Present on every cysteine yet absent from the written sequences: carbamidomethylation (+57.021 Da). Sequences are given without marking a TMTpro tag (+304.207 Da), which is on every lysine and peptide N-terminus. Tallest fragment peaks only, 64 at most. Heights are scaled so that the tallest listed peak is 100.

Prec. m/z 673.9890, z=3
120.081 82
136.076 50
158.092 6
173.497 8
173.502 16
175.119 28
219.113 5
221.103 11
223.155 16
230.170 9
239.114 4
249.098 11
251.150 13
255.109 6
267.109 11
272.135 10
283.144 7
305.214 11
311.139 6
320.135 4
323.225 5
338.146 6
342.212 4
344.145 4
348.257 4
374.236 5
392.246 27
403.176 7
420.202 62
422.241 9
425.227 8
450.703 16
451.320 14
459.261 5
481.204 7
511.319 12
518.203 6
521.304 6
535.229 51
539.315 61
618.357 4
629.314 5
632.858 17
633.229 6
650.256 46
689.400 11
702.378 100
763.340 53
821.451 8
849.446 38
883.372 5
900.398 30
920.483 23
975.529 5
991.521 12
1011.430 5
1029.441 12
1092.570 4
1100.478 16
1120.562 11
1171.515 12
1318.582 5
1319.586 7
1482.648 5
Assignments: 120.081: F immonium; 136.076: Y immonium; 158.092: y1-NH3; 175.119: y1; 219.113: internal FA; 223.155: internal HL-CO; 239.114: internal EH-CO; 249.098: internal EH-H2O; 251.150: internal HL; 267.109: internal EH; 272.135: y2-NH3; 283.144: internal FY-CO; 305.214: whole tag; 311.139: internal FY; 320.135: internal AEH-H2O; 338.146: internal AEH; 344.145: internal LDD; 392.246: b1; 403.176: y3-NH3; 420.202: y3; 450.703: y7++; 481.204: internal HLDD; 511.319: a2; 518.203: y4-NH3; 521.304: b2-H2O; 535.229: y4; 539.315: b2; 629.314: b8++; 633.229: y5-NH3; 650.256: y5; 702.378: b3; 763.340: y6; 821.451: a4; 849.446: b4; 883.372: y7-NH3; 900.398: y7; 920.483: b5; 991.521: b6; 1011.430: y8-H2O; 1029.441: y8; 1092.570: a7; 1100.478: y9; 1120.562: b7; 1171.515: y10; 1318.582: y11; 1319.586: y11 isotope
Best match: SFYFAAEHLDDMNR
Probability: 0.99
PTMs: only the fixed ones
Formula: C84[13C]7H131N21[15N]2O27S
Calculated monoisotopic mass: 2018.9481 Da
Matched intensity: 86%
Bond coverage: 12 of 13
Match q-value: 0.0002
Taxon: Rattus norvegicus
Precursor neutral mass: 2018.945 Da

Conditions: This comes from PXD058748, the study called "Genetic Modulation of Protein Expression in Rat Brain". Derived from Rattus norvegicus. Sample conditions: material: whole brain. The protease used was trypsin. Instrument: Orbitrap Fusion; fragmentation: HCD.